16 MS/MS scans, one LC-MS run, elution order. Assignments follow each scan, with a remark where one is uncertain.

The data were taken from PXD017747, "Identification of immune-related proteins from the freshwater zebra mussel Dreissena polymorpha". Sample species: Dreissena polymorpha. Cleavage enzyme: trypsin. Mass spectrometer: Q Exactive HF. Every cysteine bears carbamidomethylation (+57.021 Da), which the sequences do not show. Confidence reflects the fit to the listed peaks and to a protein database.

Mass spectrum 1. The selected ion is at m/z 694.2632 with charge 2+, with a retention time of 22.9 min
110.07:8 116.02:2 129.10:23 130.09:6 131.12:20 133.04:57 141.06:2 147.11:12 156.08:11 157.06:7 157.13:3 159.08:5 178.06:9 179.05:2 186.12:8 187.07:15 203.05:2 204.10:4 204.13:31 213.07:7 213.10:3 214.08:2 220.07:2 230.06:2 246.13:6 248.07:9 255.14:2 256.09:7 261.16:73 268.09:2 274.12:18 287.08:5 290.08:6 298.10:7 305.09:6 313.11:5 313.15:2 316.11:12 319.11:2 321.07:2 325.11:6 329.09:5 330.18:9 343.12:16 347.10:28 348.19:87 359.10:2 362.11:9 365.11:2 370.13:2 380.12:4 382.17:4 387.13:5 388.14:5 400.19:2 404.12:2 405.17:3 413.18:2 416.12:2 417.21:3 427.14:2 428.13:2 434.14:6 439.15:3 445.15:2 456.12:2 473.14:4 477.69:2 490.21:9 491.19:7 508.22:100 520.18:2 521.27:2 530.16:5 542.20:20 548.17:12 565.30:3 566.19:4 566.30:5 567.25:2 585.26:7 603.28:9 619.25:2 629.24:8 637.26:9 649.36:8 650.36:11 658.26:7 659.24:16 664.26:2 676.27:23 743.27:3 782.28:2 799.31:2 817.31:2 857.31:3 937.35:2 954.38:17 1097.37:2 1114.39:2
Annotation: 156.08 = y1, 316.11 = y2, 445.15 = y3, 542.20 = y4, 629.24 = y5, 743.27 = y6, 857.31 = y7, 954.38 = y8, 477.69 = y8++, 1114.39 = y9, 274.12 = b2, 298.10 = y2-H2O, 427.14 = y3-H2O, 937.35 = y8-NH3, 1097.37 = y9-NH3, 246.13 = a2, 110.07 = imm(H), 133.04 = imm(C(cam))
Likeliest peptide: LCCPNNSPECH
Confidence: good
Monoisotopic mass: 1386.5115 Da
Precursor mass error: +0.3 ppm
Explained intensity: 19%
Cleavages seen: 9 of 10
Cleavage: one end was not made by the enzyme

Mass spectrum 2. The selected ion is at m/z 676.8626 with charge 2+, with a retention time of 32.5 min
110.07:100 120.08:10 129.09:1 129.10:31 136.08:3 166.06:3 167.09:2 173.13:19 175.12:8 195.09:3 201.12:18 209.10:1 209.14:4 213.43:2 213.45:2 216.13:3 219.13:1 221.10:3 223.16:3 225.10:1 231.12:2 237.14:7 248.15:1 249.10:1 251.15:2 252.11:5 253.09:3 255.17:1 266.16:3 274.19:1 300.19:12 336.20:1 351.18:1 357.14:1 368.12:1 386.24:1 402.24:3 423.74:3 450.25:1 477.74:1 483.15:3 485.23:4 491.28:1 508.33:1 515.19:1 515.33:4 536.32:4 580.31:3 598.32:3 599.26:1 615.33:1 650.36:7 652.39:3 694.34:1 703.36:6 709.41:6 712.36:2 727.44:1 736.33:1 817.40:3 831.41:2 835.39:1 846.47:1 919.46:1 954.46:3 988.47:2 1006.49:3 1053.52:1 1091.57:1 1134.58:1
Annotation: 219.13 = y2, 491.28 = y5, 703.36 = y7, 817.40 = y8, 954.46 = y9, 477.74 = y9++, 1053.52 = y10, 201.12 = b2, 300.19 = b3, 536.32 = b5, 650.36 = b6, 919.46 = b9, 1006.49 = b10, 1134.58 = b11, 988.47 = b10-H2O, 615.33 = b12-H2O++, 173.13 = a2, 508.33 = a5, 209.14 = int VH-CO, 216.13 = int SK, 237.14 = int VH, 252.11 = int HN, 336.20 = int VVH, 351.18 = int VHN, 357.14 = int PDGS, 386.24 = int GSKL, 485.23 = int PDGSK, 598.32 = int PDGSKL, 110.07 = imm(H)
Likeliest peptide: SIVVHNPDGSKLS
Confidence: firm
Monoisotopic mass: 1351.7096 Da
Precursor mass error: +0.8 ppm
Explained intensity: 63%
Cleavages seen: 9 of 12
Cleavage: one end was not made by the enzyme

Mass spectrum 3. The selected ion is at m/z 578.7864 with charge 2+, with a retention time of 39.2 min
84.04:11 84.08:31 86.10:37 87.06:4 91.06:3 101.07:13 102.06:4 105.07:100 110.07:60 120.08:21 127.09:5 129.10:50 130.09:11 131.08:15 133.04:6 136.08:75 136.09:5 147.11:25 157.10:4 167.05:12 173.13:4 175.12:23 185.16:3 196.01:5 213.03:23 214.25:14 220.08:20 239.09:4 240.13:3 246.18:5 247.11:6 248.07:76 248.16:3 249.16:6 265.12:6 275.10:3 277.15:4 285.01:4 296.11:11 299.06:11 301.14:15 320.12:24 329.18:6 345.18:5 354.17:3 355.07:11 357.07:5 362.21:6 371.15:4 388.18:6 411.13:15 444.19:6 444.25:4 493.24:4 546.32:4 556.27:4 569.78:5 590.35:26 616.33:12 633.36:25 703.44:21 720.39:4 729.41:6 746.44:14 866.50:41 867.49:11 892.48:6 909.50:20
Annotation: 147.11 = y1, 246.18 = y2, 546.32 = y4, 633.36 = y5, 746.44 = y6, 909.50 = y7, 248.07 = b2, 411.13 = b3, 129.10 = y1-H2O, 130.09 = y1-NH3, 616.33 = y5-NH3, 729.41 = y6-NH3, 892.48 = y7-NH3, 220.08 = a2, 569.78 = precursor-H2O++, 388.18 = int SEK[Carbamyl], 84.04 = imm(E-H2O), 84.08 = imm(K-NH3), 86.10 = imm(L/I), 102.06 = imm(E), 133.04 = imm(C(cam)), 136.08 = imm(Y)
Likeliest peptide: SCYLSEK[Carbamyl]VK
Confidence: good
Monoisotopic mass: 1155.5594 Da
Precursor mass error: -1.0 ppm
Explained intensity: 45%
Cleavages seen: 6 of 8

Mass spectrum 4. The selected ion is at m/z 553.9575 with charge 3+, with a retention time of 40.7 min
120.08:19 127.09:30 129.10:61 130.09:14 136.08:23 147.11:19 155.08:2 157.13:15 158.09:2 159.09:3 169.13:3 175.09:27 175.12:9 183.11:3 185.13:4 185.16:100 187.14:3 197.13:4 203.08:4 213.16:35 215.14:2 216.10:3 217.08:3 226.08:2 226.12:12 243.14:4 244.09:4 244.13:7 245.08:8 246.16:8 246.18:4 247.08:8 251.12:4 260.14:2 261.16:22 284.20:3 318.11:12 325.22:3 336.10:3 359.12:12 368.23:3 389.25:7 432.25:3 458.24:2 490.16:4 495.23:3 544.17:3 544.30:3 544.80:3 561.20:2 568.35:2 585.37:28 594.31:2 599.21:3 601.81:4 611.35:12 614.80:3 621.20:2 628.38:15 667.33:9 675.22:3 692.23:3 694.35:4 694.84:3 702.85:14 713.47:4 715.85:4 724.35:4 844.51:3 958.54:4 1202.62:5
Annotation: nothing assigned
Likeliest peptide: unassigned

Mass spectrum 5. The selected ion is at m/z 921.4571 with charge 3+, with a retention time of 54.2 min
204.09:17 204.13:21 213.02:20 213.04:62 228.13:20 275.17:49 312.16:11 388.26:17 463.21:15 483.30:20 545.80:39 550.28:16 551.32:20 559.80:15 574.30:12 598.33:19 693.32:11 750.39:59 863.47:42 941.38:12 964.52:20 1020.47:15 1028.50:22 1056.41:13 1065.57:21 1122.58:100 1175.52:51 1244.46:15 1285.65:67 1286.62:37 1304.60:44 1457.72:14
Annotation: 550.28 = y4, 750.39 = y6, 863.47 = y7, 964.52 = y8, 1065.57 = y9, 1122.58 = y10, 1285.65 = y11, 1457.72 = y13, 228.13 = b2, 483.30 = b4, 598.33 = b5, 1028.50 = b10, 1286.62 = b12-H2O
Likeliest peptide: LNVRN[Deamidated]GQTSGFETAYGTTLTVSCKR with an M+1 precursor
Confidence: good
Monoisotopic mass: 2760.3501 Da
Explained intensity: 50%
Cleavages seen: 12 of 24

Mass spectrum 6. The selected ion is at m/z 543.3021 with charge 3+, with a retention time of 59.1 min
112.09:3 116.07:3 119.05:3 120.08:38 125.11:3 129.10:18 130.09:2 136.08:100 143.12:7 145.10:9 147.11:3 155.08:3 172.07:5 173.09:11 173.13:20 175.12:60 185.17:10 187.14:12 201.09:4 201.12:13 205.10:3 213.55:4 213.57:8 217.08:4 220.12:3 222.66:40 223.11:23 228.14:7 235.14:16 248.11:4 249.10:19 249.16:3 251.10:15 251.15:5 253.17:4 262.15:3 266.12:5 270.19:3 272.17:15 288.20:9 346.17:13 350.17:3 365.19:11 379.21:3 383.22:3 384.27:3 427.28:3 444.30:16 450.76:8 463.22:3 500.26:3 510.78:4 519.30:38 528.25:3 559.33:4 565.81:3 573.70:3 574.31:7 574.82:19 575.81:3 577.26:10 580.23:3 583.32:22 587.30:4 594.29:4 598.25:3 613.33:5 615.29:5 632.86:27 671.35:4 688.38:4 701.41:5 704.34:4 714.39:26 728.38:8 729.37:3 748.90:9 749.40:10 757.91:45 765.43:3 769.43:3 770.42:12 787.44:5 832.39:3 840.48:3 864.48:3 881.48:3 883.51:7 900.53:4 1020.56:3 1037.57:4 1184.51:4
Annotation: nothing assigned
Likeliest peptide: unknown

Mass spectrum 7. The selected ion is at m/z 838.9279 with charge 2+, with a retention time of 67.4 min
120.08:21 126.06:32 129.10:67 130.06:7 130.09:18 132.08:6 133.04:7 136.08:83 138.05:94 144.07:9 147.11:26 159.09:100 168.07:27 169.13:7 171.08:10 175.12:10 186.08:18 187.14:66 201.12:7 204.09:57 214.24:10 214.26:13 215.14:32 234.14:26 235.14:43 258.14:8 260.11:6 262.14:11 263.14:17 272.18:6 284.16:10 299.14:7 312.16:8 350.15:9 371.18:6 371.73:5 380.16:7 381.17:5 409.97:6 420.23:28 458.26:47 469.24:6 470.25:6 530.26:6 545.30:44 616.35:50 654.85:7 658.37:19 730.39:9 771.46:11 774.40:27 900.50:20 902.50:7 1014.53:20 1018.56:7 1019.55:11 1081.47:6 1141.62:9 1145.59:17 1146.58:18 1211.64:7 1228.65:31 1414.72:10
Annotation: 147.11 = y1, 234.14 = y2, 420.23 = y3, 616.35 = y5, 730.39 = y6, 900.50 = y8, 1014.53 = y9, 1145.59 = y10, 215.14 = b2, 129.10 = y1-H2O, 130.09 = y1-NH3, 284.16 = b3-H2O, 187.14 = a2, 159.09 = imm(W)
Likeliest peptide: TLSTQMNGLNPVWSK with an M+1 precursor
Confidence: firm
Monoisotopic mass: 1674.8399 Da
Explained intensity: 37%
Cleavages seen: 9 of 14
Probable second peptide in the scan: VYWSNGAQIISPVDK (2+, m/z 838.94): 262.14 = y2, 263.14 = b2, 458.26 = y4, 545.30 = y5, 658.37 = y6, 771.46 = y7, 1141.62 = y11, 1228.65 = y12

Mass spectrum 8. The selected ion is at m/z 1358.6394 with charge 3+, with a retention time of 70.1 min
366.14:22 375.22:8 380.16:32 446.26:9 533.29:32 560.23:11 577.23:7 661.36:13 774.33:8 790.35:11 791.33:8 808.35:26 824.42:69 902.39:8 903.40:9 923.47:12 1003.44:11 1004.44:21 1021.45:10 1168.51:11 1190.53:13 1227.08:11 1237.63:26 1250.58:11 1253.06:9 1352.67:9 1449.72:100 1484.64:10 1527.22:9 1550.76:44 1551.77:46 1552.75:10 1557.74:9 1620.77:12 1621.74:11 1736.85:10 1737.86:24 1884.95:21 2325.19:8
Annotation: 375.22 = y3, 446.26 = y4, 533.29 = y5, 661.36 = y6, 824.42 = y7, 923.47 = y8, 1237.63 = y11, 1352.67 = y12, 1449.72 = y13, 1550.76 = y14, 1736.85 = y16, 808.35 = b8, 1021.45 = b10, 1620.77 = b15, 1168.51 = b22++, 577.23 = b6-H2O, 791.33 = b8-NH3, 1003.44 = b10-H2O, 1004.44 = b10-NH3, 1253.06 = b24-NH3++, 1551.77 = y14 13C, 1737.86 = y16 13C
Likeliest peptide: TFSGDSNVNVEVKQDGGGEHMFSVTPDNSLVYQSADLK with an M+2 precursor
Confidence: good
Monoisotopic mass: 4070.8804 Da
Explained intensity: 71%
Cleavages seen: 14 of 37

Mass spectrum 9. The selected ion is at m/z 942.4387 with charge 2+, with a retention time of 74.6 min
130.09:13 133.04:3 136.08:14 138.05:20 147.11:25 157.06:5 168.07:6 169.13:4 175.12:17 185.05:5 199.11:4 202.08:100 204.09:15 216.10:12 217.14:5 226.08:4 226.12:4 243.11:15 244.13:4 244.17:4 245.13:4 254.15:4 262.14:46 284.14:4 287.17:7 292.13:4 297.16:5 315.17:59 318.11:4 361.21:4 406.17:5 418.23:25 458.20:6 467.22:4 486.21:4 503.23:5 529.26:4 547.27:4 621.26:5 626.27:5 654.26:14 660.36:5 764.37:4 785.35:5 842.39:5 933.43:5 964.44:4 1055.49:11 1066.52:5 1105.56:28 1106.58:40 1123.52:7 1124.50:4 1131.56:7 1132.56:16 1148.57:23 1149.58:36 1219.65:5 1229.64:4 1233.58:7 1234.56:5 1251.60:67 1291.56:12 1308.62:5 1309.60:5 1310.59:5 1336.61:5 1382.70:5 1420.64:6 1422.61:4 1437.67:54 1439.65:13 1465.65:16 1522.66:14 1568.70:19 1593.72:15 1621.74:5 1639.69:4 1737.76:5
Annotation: 147.11 = y1, 262.14 = y2, 361.21 = y3, 418.23 = y4, 547.27 = y5, 660.36 = y6, 1132.56 = y10, 202.08 = b2, 315.17 = b3, 130.09 = y1-NH3, 244.13 = y2-H2O, 529.26 = y5-H2O, 185.05 = b2-NH3, 297.16 = b3-H2O, 287.17 = a3, 133.04 = imm(C(cam))
Likeliest peptide: SNLM[Oxidation]GETVNCVLEGVDK with an M+3 precursor
Confidence: good
Runners-up: SNLM[Oxidation]GETVN[Deamidated]CVLEGVDK with an M+2 precursor (speculative)
The 1 Da shift has two readings: isotope or deamidation.
Monoisotopic mass: 1879.8656 Da
Explained intensity: 33%
Cleavages seen: 9 of 16

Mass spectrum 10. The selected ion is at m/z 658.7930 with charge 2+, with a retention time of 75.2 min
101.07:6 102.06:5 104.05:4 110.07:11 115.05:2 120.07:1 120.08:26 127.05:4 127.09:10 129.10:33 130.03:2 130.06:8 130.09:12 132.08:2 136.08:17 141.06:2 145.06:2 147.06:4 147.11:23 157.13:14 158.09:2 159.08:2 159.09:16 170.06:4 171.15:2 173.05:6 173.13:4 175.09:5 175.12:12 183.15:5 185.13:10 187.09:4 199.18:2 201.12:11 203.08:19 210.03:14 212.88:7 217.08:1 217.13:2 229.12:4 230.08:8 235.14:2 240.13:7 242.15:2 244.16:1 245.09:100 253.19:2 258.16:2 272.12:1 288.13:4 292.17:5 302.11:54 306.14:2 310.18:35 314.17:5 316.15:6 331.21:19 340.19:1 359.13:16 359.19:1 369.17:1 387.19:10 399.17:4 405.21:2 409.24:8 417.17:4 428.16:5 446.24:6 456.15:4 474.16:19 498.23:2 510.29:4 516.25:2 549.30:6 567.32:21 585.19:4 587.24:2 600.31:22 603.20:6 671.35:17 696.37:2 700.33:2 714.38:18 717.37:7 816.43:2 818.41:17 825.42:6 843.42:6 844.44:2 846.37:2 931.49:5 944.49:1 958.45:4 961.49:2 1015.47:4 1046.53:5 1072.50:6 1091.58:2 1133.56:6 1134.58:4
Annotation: 147.11 = y1, 310.18 = y2, 409.24 = y3, 510.29 = y4, 567.32 = y5, 714.38 = y6, 843.42 = y7, 958.45 = y8, 1015.47 = y9, 1072.50 = y10, 245.09 = b2, 302.11 = b3, 359.13 = b4, 474.16 = b5, 603.20 = b6, 129.10 = y1-H2O, 130.09 = y1-NH3, 292.17 = y2-H2O, 549.30 = y5-H2O, 696.37 = y6-H2O, 825.42 = y7-H2O, 456.15 = b5-H2O, 585.19 = b6-H2O, 115.05 = int GG, 141.06 = int GT-H2O, 145.06 = int GD-CO, 159.08 = int GT, 173.05 = int GD, 173.13 = int TV-CO, 201.12 = int TV, 230.08 = int GGD, 288.13 = int FGT-H2O, 306.14 = int FGT, 102.06 = imm(E), 120.08 = imm(F), 136.08 = imm(Y)
Likeliest peptide: FN[Ammonia-loss]GGDEFGTVYK
Confidence: fair

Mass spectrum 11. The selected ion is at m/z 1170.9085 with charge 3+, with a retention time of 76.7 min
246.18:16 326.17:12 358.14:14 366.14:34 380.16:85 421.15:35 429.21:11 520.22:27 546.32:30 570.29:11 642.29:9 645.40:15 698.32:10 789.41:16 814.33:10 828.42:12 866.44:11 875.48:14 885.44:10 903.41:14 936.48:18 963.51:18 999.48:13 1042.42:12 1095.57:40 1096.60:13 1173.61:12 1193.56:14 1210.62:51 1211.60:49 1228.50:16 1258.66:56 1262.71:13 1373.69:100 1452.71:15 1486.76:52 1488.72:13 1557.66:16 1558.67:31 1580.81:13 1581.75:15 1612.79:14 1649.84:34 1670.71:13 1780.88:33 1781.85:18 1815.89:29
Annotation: 246.18 = y2, 546.32 = y5, 645.40 = y6, 875.48 = y8, 1258.66 = y12, 1373.69 = y13, 1486.76 = y14, 1649.84 = y15, 1780.88 = y16, 828.42 = b8, 885.44 = b9, 1095.57 = b11, 1210.62 = b12, 1193.56 = b12-NH3, 1452.71 = b14-H2O, 326.17 = int PID, 421.15 = int PYC, 520.22 = int PYCV, 814.33 = int PYCVMY
Likeliest peptide: ASGLKQNEGPIDPYCVMYLDSPAQTEVSNVVK with an M+1 precursor
Confidence: good
Monoisotopic mass: 3508.6854 Da
Explained intensity: 52%
Cleavages seen: 13 of 31

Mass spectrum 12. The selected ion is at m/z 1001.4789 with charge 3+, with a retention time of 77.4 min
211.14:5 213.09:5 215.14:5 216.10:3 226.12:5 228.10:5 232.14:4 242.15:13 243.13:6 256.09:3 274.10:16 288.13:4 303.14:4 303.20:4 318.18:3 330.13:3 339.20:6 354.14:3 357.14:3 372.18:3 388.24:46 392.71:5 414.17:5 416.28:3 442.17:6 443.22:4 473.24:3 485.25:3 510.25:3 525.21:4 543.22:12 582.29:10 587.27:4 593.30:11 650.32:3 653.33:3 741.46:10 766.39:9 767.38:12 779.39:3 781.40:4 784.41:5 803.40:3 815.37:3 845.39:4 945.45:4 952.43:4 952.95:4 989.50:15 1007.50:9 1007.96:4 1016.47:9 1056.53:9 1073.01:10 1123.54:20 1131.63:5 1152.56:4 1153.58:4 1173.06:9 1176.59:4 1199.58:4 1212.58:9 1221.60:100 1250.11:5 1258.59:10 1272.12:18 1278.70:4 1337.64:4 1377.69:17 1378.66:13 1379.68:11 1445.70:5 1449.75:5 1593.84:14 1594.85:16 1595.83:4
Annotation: 388.24 = y3, 784.41 = y7, 392.71 = y7++, 650.32 = y12++, 952.43 = y17++, 1016.47 = y18++, 1073.01 = y19++, 1123.54 = y20++, 1173.06 = y21++, 1221.60 = y22++, 1272.12 = y23++, 274.10 = b3, 766.39 = y7-H2O, 767.38 = y7-NH3, 1007.96 = y18-NH3++, 1212.58 = y22-H2O++, 256.09 = b3-H2O, 442.17 = b4-H2O, 543.22 = b5-H2O, 215.14 = int TL, 242.15 = int LQ, 243.13 = int EL, 288.13 = int TW, 357.14 = int PSN[Deamidated]G
Likeliest peptide: DGTWTPVTLQCTELTCGALNPPSN[Deamidated]GRR
Confidence: good
Monoisotopic mass: 3001.4022 Da
Precursor mass error: +4.2 ppm
Explained intensity: 52%
Cleavages seen: 11 of 26

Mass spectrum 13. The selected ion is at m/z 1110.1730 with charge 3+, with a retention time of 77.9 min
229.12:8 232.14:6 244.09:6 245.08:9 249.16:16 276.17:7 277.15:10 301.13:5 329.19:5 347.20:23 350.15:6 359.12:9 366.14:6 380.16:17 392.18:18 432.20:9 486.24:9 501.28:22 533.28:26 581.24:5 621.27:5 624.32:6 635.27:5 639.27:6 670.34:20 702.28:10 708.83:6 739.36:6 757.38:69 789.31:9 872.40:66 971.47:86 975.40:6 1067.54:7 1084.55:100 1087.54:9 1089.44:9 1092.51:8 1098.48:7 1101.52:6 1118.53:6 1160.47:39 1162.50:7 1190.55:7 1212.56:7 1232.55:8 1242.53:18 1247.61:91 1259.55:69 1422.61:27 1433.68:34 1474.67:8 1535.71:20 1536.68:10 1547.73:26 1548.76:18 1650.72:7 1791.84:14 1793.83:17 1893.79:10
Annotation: 276.17 = y2, 347.20 = y3, 533.28 = y4, 670.34 = y5, 757.38 = y6, 872.40 = y7, 971.47 = y8, 486.24 = y8++, 1084.55 = y9, 1247.61 = y10, 624.32 = y10++, 1433.68 = y11, 1547.73 = y12, 702.28 = b6, 789.31 = b7, 975.40 = b8, 1089.44 = b9, 1160.47 = b10, 1259.55 = b11, 1422.61 = b12, 1535.71 = b13, 1650.72 = b14, 1893.79 = b16, 739.36 = y6-H2O, 1067.54 = y9-NH3, 708.83 = y11-NH3++, 1242.53 = b11-NH3, 621.27 = b11-H2O++, 229.12 = int ID, 244.09 = int EN, 245.08 = int DE, 249.16 = int YI-CO, 277.15 = int YI, 301.13 = int WN, 359.12 = int DEN, 392.18 = int YID
Likeliest peptide: GTEYNHSWNAVYIDENWYLVDSHWATR with an M+2 precursor
Confidence: firm
Monoisotopic mass: 3325.4853 Da
Explained intensity: 80%
Cleavages seen: 20 of 26

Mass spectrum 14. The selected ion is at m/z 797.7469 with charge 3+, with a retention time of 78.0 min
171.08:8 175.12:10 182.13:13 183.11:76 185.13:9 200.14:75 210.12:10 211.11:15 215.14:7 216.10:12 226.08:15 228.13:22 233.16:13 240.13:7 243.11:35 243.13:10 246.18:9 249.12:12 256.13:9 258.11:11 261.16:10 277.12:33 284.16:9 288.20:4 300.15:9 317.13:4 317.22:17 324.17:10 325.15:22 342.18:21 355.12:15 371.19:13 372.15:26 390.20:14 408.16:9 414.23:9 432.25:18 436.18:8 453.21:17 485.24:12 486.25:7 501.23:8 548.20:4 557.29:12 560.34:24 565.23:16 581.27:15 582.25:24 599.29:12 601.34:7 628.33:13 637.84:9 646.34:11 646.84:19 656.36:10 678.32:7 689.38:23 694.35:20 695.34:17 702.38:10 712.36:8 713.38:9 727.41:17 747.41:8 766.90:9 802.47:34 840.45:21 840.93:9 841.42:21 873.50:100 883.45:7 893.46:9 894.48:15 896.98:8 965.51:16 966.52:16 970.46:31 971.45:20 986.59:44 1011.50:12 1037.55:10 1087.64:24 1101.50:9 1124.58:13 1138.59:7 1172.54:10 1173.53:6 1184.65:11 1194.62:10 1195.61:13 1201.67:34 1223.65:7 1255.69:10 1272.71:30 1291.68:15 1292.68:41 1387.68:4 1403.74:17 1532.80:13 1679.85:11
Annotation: 175.12 = y1, 646.34 = y6, 1201.67 = y11, 601.34 = y11++, 1272.71 = y12, 1403.74 = y13, 702.38 = y13++, 1532.80 = y14, 766.90 = y14++, 1679.85 = y15, 840.45 = y15++, 896.98 = y16++, 228.13 = b2, 342.18 = b3, 712.36 = b6, 557.29 = y5-H2O, 628.33 = y6-H2O, 1184.65 = y11-NH3, 1255.69 = y12-NH3, 210.12 = b2-H2O, 211.11 = b2-NH3, 324.17 = b3-H2O, 325.15 = b3-NH3, 453.21 = b4-NH3, 581.27 = b5-H2O, 582.25 = b5-NH3, 694.35 = b6-H2O, 695.34 = b6-NH3, 841.42 = b7-H2O, 970.46 = b8-H2O, 971.45 = b8-NH3, 1101.50 = b9-H2O, 1172.54 = b10-H2O, 1173.53 = b10-NH3, 200.14 = a2, 371.19 = int QEL, 372.15 = int NQE, 408.16 = int FEM
Likeliest peptide: QVNQELFEMALKVSQASLAQ[Deamidated]R
Confidence: fair
Runners-up: QVNQELFEMALKVSQ[Deamidated]ASLAQR (speculative)
The site of the modification is ambiguous.

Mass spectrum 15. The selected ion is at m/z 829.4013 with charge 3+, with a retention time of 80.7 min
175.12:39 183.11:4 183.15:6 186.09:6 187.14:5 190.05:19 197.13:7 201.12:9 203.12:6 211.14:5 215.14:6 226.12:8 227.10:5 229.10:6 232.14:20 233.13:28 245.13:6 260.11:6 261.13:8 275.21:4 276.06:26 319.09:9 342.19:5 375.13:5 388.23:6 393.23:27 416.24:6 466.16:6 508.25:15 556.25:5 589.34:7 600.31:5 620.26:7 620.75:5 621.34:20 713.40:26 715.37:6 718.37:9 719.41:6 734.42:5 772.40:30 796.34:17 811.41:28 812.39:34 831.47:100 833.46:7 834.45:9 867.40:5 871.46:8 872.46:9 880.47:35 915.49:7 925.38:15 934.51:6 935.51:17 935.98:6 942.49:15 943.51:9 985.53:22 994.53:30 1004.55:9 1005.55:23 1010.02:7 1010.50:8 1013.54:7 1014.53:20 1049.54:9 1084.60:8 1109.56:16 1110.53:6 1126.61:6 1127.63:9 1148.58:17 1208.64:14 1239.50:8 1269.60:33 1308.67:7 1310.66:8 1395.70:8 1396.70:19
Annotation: 175.12 = y1, 589.34 = y5, 718.37 = y6, 831.47 = y7, 416.24 = y7++, 1049.54 = y9, 1148.58 = y10, 796.34 = b7, 925.38 = b8, 1239.50 = b11, 620.26 = b11++, 1084.60 = y10-CH4SO, 772.40 = y14-H2O++
Likeliest peptide: NLHCDGVEGQEVVAM[Oxidation]LEEAITR
Confidence: fair

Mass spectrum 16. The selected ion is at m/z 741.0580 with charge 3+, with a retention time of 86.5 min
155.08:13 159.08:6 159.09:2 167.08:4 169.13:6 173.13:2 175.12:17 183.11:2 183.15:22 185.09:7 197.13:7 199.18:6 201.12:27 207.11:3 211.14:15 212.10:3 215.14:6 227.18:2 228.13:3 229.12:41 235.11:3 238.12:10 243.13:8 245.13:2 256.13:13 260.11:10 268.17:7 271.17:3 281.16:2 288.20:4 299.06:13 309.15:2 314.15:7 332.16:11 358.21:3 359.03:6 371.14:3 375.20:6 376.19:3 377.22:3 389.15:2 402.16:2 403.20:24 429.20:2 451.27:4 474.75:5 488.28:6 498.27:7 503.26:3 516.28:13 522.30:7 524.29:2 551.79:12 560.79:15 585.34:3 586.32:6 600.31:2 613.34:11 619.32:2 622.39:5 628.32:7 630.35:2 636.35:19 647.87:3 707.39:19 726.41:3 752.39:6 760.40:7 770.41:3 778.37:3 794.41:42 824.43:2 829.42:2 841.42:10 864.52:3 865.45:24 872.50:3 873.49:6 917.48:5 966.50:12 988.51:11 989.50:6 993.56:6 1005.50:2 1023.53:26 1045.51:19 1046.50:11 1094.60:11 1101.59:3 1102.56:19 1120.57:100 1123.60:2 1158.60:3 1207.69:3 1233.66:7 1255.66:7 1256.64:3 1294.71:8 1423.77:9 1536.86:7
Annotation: 175.12 = y1, 917.48 = y7, 988.51 = y8, 1101.59 = y9, 260.11 = b2, 778.37 = b6, 1005.50 = b8, 794.41 = b13++, 1023.53 = b17++
Likeliest peptide: VCLELYNINLAQRQVCAR with an M+1 precursor
Confidence: speculative
Runners-up: TIICPYGRLPM[Oxidation]QGRCIIR with an M+1 precursor (speculative)
The evidence is split between these peptides.